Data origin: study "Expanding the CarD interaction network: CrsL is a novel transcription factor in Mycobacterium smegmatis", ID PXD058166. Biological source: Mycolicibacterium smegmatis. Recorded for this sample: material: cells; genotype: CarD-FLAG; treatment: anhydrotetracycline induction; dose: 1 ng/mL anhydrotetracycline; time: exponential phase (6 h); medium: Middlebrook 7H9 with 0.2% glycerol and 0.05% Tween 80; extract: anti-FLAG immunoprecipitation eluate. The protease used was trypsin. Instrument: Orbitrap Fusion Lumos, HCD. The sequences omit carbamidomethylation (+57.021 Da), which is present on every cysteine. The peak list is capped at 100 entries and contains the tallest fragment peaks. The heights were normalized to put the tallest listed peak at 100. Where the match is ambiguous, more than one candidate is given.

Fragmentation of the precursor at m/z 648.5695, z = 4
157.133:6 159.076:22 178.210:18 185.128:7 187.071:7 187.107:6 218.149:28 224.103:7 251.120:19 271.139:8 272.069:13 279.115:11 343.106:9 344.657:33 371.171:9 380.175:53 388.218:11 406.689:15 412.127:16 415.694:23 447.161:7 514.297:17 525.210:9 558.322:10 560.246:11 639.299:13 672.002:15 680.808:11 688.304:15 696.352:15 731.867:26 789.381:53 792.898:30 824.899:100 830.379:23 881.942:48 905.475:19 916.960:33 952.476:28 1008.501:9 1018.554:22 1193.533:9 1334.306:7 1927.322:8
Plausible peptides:
1) QCASLQAAIADAEQRGEM[+15.9949]ALKDAK: 90%
Elemental formula: C105H179N33O39S2 | Bonds covered: 10 of 23 | Order not shown by the fragments: Q1-S4, E13-D22, A23-K24
Identified fragments:
| m/z | ion |
|---|---|
| 157.13 | AI-CO internal |
| 159.08 | AS internal |
| 185.13 | AI internal |
| 187.07 | AD internal |
| 218.15 | y2 |
| 271.14 | QAA internal |
| 272.07 | b2-NH3 |
| 343.11 | b3-NH3 |
| 447.16 | b4 |
| 560.25 | b5 |
| 688.30 | b6 |
| 696.35 | y12²⁺ |
| 731.87 | y13²⁺ |
| 789.38 | y14²⁺ |
| 792.90 | y15-CH4SO²⁺ |
| 824.90 | y15²⁺ |
| 830.38 | b8 |
| 916.96 | y17²⁺ |
| 952.48 | y18²⁺ |